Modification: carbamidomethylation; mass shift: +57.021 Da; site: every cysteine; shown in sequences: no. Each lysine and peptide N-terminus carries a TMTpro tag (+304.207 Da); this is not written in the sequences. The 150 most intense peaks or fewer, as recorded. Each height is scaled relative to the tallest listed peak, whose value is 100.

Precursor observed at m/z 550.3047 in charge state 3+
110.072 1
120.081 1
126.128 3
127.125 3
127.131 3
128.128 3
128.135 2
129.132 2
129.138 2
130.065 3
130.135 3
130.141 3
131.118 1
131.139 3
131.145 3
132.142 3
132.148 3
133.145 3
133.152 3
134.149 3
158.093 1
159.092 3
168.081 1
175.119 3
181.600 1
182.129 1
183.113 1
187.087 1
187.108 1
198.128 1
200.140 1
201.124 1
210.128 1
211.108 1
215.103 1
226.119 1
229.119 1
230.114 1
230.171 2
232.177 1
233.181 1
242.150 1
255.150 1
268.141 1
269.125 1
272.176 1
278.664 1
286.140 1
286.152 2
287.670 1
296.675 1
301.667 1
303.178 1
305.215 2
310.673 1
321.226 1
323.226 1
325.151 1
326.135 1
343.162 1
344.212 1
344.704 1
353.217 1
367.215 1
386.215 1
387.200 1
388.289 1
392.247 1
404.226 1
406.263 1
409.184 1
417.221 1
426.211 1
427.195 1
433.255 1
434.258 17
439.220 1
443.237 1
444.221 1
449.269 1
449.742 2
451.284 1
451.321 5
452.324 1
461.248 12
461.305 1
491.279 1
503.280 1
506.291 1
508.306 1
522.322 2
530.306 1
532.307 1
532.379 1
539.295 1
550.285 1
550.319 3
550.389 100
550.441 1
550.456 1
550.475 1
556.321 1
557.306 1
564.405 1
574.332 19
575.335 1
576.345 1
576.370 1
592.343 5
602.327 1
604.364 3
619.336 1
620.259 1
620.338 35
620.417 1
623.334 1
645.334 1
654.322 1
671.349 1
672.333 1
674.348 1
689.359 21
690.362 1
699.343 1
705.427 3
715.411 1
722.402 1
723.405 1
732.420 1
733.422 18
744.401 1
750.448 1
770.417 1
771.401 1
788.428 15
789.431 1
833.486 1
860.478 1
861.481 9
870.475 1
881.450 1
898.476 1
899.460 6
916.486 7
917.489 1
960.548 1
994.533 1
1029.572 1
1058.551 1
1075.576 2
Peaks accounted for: y1 +R (175.12) | y2 +Q (303.18) | y3 +T (404.23) | y4 +G (461.25) | y5 +L (574.33) | y5^2+ (287.67) | y6 +D (689.36) | y7 +V (788.43) | y8 +Q (916.49) | y9 +L (1029.57) | b1 +E (434.26) | b2 +W (620.34) | b3 +L (733.42) | b4 +Q (861.48) | b5 +V (960.55) | b6 +D (1075.58) | y1-NH3 (158.09) | y2-NH3 (286.15) | y3-H2O (386.22) | y3-NH3 (387.20) | y4-H2O (443.24) | y4-NH3 (444.22) | y5-H2O (556.32) | y5-NH3 (557.31) | y5-H2O^2+ (278.66) | y6-H2O (671.35) | y6-NH3 (672.33) | y7-H2O (770.42) | y7-NH3 (771.40) | y8-H2O (898.48) | y8-NH3 (899.46) | y8-H2O^2+ (449.74) | b2-H2O (602.33) | b3-H2O (715.41) | b6-NH3 (1058.55) | a1 (406.26) | a2 (592.34) | a3 (705.43) | a4 (833.49) | internal-VD-CO (187.11) | internal-DL-CO (201.12) | internal-VD (215.10) | internal-DL (229.12) | internal-TQ (230.11) | internal-LQ (242.15) | internal-DLG (286.14) | internal-QVD (343.16) | immonium W (159.09) | intact tag (305.22) | reporter ion (126.13) | reporter ion (127.13) | reporter ion (127.13) | reporter ion (128.13) | reporter ion (128.14) | reporter ion (129.13) | reporter ion (129.14) | reporter ion (130.14) | reporter ion (130.14) | reporter ion (131.14) | reporter ion (131.15) | reporter ion (132.14) | reporter ion (132.15) | reporter ion (133.15) | reporter ion (133.15) | reporter ion (134.15) | y5 M+1 (575.34) | y6 M+1 (690.36) | y7 M+1 (789.43) | y8 M+1 (917.49)
Potential peptides:
* EWLQVDLGTQR: confident
Mods: only the fixed ones | Formula: C67[13C]7H118N18[15N]2O22 | Explained intensity: 61% | Bonds covered: 10 of 10 | Protein match: Lactadherin (Mfge8, P21956) | Residues: 365-375 | Organism: Mus musculus | Order not fixed by the main ion series: none

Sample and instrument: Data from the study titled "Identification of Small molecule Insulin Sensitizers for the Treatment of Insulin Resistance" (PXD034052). The biological material was derived from Mus musculus. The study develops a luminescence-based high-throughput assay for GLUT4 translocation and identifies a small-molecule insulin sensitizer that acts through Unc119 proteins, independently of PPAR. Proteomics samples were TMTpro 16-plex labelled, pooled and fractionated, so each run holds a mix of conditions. Proteolysis was carried out with trypsin. Data were collected with HCD fragmentation on Orbitrap Eclipse.